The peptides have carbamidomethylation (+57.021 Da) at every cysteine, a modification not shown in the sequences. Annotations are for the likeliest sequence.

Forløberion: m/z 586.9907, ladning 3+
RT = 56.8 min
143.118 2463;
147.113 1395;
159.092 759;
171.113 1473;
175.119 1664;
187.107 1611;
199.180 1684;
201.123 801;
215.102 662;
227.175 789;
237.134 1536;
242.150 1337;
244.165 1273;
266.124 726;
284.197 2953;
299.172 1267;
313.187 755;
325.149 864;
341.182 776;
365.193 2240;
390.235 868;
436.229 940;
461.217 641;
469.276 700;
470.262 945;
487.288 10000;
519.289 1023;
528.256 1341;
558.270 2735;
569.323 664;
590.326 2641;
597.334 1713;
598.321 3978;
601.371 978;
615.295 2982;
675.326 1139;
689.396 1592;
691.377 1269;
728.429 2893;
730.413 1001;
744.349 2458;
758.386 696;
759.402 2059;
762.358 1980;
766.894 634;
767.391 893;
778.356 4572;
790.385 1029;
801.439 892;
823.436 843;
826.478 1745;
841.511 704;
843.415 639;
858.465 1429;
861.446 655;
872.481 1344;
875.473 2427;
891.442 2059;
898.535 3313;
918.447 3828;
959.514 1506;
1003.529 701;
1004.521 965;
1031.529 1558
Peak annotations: y1 +K at 147.113, y4 +GSV at 390.235, y5 +P at 487.288, y7 +IQ at 728.429, y8 +L at 841.511, y9 +G at 898.535, b2 +VH at 237.134, b3 +Q at 365.193, b4 +Y at 528.256, b5 +F at 675.326, b6 +S at 762.358, b8 +VG at 918.447, b9 +L at 1031.529, y4-NH3++ at 187.107, y5-H2O at 469.276, y5-NH3 at 470.262, y6-H2O at 597.334, y6-NH3 at 598.321, y6-H2O++ at 299.172, b6-H2O at 744.349, b7-H2O at 843.415, a9 at 1003.529, internal GL-CO at 143.118, internal GL at 171.113, internal LI-CO at 199.180, internal LI at 227.175, internal IQ at 242.150, internal HQ at 266.124, internal GLI at 284.197, internal PGSV at 341.182
Matches:
1) VHQYFSVGLIQPGSVK, probability 0.99
Chemical formula: C82H127N21O22; Share of listed intensity explained: 56%; Bonds covered: 11 of 15; From protein: Complement C3 (C3, A0A6J2C6Z1); Protein positions: 1462-1477; Protein's organism: Zalophus californianus; Precursor neutral mass: 1757.950 Da

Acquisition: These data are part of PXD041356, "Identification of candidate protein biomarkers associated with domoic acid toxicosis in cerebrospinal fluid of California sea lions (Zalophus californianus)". Organism: Zalophus californianus. Sample details: material: cerebrospinal fluid; setting: stranded animals in rehabilitation, collected post-mortem. Digestion was done with trypsin. The instrument in this experiment was Orbitrap Fusion Lumos.